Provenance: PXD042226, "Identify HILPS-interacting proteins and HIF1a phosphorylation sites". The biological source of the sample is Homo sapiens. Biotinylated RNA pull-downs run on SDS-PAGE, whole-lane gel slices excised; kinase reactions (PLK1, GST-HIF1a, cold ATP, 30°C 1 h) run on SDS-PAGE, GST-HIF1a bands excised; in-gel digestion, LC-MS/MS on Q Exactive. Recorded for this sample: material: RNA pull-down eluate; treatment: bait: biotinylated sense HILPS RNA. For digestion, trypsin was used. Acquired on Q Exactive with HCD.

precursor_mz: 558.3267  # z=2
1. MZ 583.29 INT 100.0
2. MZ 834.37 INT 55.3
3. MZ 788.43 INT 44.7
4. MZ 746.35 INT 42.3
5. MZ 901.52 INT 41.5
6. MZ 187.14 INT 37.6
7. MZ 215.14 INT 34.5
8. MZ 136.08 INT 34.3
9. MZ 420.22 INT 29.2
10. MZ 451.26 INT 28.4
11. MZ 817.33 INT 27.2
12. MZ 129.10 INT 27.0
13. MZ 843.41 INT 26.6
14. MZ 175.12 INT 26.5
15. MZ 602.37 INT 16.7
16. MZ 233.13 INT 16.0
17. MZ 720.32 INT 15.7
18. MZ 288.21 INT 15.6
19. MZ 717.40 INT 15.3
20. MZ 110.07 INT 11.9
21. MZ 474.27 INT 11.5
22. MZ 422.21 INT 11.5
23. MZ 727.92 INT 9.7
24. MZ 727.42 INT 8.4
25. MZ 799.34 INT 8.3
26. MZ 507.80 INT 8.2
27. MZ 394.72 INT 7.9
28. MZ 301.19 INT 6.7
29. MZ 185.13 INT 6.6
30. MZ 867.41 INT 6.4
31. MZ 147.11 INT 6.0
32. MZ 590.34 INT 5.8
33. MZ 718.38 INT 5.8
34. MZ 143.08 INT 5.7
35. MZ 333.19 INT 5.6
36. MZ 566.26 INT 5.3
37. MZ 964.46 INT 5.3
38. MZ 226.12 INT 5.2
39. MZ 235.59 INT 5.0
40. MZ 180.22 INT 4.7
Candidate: TLLADKGEIR [99%]
Modified residues: none
Elemental formula: C48H86N14O16
Calculated mass: 1114.6346 Da
Precursor mass error: +3.8 ppm
Explained intensity: 37%
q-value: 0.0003
Marked peaks:
175.12 → y1
187.14 → a2
215.14 → b2
288.21 → y2
394.72 → y7^2+
451.26 → y8^2+
474.27 → y4
507.80 → y9^2+
602.37 → y5
717.40 → y6
788.43 → y7
901.52 → y8